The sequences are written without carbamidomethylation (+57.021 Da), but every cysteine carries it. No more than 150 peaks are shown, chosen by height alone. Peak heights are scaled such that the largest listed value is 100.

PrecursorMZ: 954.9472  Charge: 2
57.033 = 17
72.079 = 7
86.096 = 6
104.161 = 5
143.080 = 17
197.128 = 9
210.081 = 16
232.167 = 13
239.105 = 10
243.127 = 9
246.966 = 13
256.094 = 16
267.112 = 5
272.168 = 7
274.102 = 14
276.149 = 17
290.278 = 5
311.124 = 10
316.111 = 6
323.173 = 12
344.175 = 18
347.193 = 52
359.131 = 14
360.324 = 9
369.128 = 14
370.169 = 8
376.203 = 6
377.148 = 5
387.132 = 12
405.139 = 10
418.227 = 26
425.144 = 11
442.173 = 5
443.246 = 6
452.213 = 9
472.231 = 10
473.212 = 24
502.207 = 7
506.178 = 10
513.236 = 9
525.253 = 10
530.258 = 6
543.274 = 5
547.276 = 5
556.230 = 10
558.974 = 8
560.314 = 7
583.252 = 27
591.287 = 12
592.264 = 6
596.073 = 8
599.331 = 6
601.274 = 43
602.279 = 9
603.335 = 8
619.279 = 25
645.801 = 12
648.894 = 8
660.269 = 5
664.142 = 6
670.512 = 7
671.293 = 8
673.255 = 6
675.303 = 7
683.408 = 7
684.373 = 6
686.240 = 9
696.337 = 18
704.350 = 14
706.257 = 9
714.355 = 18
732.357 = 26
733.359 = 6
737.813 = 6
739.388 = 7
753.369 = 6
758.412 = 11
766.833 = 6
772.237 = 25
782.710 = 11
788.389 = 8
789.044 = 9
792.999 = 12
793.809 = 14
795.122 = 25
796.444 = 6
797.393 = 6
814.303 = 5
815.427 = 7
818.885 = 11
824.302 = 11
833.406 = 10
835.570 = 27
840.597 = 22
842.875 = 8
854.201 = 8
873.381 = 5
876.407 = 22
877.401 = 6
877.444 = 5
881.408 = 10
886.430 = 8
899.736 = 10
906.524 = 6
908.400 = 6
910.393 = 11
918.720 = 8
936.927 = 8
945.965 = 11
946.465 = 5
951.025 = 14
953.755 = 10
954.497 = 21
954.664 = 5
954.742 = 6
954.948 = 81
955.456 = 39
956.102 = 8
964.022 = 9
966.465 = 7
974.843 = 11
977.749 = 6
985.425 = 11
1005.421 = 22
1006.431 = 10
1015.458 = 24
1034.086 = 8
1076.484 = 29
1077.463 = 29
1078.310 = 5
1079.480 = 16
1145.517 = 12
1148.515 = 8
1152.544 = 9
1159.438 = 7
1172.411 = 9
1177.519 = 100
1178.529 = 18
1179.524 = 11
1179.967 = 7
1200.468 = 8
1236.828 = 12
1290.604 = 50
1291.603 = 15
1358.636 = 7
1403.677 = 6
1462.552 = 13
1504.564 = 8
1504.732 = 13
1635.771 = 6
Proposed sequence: ESGMTLITAEDLDDAAEK
Probability correct: 99%
PTMs: none | Elemental formula: C78H129N19O34S | Protein match: Succinate--CoA ligase [ADP-forming] subunit beta, mitochondrial (L484_005931, W9R0G6) | Residues: 398-415 | Observed mass: 1907.880 Da
Marked peaks:
imm. L/I	86.096
b3-H2O	256.094
b3	274.102
y2	276.149
int. AED	316.111
y3	347.193
a4	377.148
b4-H2O	387.132
b4	405.139
y4	418.227
b6-H2O	601.274
b6-H2O 13C	602.279
b6	619.279
y12 2+	645.801
b7-H2O	714.355
b7	732.357
b7 13C	733.359
b8	833.406
y8	876.407
y17-H2O 2+	881.408
b9-H2O	886.430
y9	1005.421
y9 13C	1006.431
b10-H2O	1015.458
y10	1076.484
b11	1148.515
y11	1177.519
y11 13C	1178.529
y11 13C2	1179.524
y12	1290.604
y12 13C	1291.603
b13-H2O	1358.636
y13	1403.677
y14	1504.732
y15	1635.771

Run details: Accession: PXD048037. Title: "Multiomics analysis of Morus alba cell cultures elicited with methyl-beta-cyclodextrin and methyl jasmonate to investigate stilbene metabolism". Taxonomy: Morus alba. Conditions of this sample: material: suspension culture cells; extract: total protein, phenol extraction, tryptic digest. Protease: trypsin. The instrument was 6550 iFunnel Q-TOF LC/MS, and the fragmentation method was CID.